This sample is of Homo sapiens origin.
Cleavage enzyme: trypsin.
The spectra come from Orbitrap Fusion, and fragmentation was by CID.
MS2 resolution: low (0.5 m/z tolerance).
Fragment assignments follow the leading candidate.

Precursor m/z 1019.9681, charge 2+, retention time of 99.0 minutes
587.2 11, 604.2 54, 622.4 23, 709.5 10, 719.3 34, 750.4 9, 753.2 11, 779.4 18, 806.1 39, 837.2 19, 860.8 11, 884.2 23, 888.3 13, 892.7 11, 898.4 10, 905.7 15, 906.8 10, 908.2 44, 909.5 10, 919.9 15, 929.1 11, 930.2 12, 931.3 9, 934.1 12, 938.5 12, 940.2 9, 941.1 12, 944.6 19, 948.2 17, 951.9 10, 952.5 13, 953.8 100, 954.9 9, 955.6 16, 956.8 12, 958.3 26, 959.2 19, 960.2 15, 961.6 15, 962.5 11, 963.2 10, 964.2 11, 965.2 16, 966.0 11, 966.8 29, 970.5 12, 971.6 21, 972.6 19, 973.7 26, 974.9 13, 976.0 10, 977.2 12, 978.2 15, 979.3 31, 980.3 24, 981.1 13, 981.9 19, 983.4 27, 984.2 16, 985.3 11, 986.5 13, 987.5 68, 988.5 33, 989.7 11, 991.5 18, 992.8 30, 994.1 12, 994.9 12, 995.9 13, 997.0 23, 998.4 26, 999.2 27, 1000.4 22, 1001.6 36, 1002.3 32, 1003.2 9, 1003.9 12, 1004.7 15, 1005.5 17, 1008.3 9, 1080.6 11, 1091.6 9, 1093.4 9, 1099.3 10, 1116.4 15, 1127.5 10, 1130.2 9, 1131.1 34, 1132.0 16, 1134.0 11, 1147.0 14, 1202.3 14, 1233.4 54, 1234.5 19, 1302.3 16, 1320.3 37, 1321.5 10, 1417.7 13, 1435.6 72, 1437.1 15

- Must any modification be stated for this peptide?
  Yes, specifically a TMT 6/10/11-plex tag on the N-terminus.

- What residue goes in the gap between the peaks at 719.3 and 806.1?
  With a residue mass of 87.0, serine (S) matches the gap of 86.8.

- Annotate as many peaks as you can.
  604.2 y5, 719.3 y6, 806.1 y7, 1131.1 y10, 1202.3 y11, 837.2 b6, 908.2 b7, 1233.4 b10, 1320.3 b11, 1435.6 b12, 1132.0 y10 iso1, 1234.5 b10 iso1, 1321.5 b11 iso1

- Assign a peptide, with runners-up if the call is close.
  [+229.1629]-SFSASQADPLSDPDQMN [99%]

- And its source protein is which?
  Pro-glucagon (GCG, P01275), residues 32 to 48.